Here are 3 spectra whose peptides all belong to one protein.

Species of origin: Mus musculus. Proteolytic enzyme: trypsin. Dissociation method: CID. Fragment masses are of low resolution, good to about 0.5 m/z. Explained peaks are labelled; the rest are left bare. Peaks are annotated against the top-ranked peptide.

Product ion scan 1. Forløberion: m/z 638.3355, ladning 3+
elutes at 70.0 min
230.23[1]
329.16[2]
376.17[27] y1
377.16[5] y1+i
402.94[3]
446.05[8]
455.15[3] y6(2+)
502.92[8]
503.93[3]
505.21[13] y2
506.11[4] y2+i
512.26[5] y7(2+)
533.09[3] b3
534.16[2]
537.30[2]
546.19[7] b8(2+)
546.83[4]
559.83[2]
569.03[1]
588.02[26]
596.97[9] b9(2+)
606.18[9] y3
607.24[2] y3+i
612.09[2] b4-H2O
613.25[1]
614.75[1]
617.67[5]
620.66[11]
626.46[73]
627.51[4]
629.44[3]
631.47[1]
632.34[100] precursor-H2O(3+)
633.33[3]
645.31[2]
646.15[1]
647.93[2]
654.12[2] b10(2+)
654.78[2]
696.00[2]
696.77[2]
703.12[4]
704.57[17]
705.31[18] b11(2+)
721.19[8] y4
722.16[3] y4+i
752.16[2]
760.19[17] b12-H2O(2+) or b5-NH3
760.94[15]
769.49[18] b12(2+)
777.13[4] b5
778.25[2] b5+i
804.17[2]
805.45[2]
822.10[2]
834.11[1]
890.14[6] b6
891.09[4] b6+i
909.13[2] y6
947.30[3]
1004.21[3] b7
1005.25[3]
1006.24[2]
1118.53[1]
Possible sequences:
* (tmt)-ESSPFINSTDTEK(tmt) | high, 99%

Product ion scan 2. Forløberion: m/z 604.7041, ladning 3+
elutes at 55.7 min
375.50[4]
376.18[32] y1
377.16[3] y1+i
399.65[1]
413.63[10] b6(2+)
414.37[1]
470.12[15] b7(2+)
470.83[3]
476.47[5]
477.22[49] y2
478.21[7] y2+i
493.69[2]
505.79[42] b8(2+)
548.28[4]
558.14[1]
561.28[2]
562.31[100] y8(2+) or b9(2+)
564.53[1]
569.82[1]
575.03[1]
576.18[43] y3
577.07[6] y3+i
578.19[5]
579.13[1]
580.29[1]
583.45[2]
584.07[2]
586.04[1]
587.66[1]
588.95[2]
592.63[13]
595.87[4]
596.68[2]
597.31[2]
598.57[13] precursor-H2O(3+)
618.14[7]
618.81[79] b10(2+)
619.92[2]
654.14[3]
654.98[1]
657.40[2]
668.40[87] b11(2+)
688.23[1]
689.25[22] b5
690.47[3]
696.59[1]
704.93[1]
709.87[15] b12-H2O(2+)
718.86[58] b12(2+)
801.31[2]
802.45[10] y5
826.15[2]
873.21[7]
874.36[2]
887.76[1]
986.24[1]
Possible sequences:
* (tmt)-ETTAGHLALLVTK(tmt) | high, 99%

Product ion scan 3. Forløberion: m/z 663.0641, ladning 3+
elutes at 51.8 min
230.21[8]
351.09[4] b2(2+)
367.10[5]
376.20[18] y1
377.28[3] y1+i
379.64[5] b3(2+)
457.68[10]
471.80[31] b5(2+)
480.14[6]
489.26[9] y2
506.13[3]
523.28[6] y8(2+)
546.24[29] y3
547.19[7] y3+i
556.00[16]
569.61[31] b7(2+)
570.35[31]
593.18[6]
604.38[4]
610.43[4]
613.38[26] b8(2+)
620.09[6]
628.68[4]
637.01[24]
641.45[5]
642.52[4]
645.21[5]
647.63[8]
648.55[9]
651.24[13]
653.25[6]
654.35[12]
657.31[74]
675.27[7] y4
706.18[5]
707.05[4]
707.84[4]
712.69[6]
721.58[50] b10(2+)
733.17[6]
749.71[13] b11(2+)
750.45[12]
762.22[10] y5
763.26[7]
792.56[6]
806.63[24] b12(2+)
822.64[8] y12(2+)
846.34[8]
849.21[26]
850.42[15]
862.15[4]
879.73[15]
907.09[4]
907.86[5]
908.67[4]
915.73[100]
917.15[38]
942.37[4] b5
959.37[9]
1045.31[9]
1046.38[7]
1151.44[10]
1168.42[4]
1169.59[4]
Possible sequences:
* (tmt)-NK(tmt)GPSPVSSEGIK(tmt) | high, 99%

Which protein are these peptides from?
Solute carrier family 12 member 5 (Slc12a5, Q91V14).

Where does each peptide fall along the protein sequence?
ESSPFINSTDTEK (47-59), ETTAGHLALLVTK (820-832), NKGPSPVSSEGIK (1040-1052).

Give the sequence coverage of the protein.
3% of the sequence (39 out of 1138 residues).